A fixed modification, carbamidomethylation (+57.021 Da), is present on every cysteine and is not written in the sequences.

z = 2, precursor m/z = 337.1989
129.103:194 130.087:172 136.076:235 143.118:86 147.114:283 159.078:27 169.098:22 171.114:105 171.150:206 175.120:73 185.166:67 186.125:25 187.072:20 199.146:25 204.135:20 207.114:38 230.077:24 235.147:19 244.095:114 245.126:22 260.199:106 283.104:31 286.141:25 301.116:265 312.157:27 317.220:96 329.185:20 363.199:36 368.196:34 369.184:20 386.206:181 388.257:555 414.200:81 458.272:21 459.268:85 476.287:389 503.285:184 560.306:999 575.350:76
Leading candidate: LGDAGIK
Assignment confidence: 0.99
PTMs: none; Theoretical neutral mass: 672.3806 Da; Mass error: +3.9 ppm; Bonds covered: 6 of 6; Protein match: D-3-phosphoglycerate dehydrogenase 1, chloroplastic (PGDH1, O49485); Location: 70-76; Protein's organism: Arabidopsis thaliana; Order not shown by the fragments: none
Annotation: 560.31 y6, 388.26 y4, 147.11 y1, 301.12 internal GDAG, 129.10 y1-H2O, 503.29 y5, 386.21 a5, 130.09 y1-NH3, 244.10 internal GDA, 260.20 y2, 171.11 b2, 317.22 y3, 143.12 a2, 414.20 b5, 159.08 internal DA-CO, 286.14 b3, 187.07 internal DA

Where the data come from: Sample: Arabidopsis thaliana. Experimental condition: strain: Col-0; genotype: wild type; material: seedlings (cotyledons); treatment: lincomycin; time: 6 days after sowing; extract: soluble protein fraction. Digestion was done with trypsin. What were the spectra measured on? Q Exactive.